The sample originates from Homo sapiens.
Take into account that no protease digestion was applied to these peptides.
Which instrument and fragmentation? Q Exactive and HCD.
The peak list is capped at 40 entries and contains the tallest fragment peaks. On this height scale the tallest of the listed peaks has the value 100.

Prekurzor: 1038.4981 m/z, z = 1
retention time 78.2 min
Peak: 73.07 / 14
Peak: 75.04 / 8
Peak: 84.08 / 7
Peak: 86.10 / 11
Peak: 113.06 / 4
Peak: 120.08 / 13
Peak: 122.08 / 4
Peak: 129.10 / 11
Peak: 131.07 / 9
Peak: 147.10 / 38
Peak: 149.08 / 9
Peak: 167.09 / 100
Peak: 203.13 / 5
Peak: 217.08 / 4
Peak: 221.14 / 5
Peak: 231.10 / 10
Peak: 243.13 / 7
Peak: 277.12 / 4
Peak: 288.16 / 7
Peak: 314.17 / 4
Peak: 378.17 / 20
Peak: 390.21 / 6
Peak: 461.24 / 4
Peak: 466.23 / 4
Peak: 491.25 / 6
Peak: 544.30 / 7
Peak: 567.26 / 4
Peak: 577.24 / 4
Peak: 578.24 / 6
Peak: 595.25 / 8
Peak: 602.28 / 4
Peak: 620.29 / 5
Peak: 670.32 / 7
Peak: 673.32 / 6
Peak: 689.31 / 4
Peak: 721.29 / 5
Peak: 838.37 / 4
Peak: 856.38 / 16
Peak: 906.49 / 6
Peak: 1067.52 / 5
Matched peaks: b2 (231.10); b3 (378.17); b4 (491.25); b5 (620.29); y2-H2O (243.13); b5-H2O (602.28); b6-H2O (673.32); L/I immonium (86.10); F immonium (120.08)
Leading candidate: TEFIEASEI
Confidence: 0.99
Competing matches: none
Modifications: none | Calculated mass: 1037.4917 Da | Mass error: -0.9 ppm | Explained intensity: 21% | Protein's organism: Homo sapiens | Stretches of unproven order: T1-E2, A6-I9